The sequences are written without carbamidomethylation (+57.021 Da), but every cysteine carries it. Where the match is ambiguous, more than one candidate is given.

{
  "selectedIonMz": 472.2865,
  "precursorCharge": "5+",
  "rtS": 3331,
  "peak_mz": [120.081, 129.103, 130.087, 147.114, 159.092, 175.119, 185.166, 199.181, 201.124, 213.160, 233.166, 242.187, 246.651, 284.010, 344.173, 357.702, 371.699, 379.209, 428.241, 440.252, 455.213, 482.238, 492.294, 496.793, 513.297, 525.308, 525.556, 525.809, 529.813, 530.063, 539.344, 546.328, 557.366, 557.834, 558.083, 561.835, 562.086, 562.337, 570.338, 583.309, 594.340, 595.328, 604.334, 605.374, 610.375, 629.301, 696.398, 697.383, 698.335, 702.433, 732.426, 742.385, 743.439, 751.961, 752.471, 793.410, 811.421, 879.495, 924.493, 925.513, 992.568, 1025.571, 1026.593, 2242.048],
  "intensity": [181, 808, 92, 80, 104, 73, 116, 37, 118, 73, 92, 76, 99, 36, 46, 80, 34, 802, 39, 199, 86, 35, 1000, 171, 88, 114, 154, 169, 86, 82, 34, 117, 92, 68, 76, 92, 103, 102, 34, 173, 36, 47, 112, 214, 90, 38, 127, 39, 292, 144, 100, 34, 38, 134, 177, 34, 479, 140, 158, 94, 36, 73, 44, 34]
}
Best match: LKESHFIVALKVLFKSQIEK
Confidence: 0.99
Mods: none; Elemental formula: C112H185N27O28; Precursor error: +3.3 ppm; Bond coverage: 12 of 19; Neutral mass: 2356.396 Da; Residues whose order the peaks leave open: L1-K2, E3-F6, S16-E19
Annotation: y1-H2O at 129.103; y7^2 at 440.252; Imm-F at 120.081; y8^2 at 496.793; y12^2 at 702.433; y7 at 879.495; y9^2 at 546.328; y5 at 604.334; y6 at 732.426; y1-NH3 at 130.087; y10^2 at 610.375; b9^2 at 513.297; y1 at 147.114; b2 at 242.187; b9 at 1025.571; b7^2 at 428.241; int(KESH) at 482.238; b6 at 742.385; b6^2 at 371.699; y14^3 at 539.344

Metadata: The sample comes from Homo sapiens. Digestion of the proteins employed trypsin. Fragment ions were generated by HCD.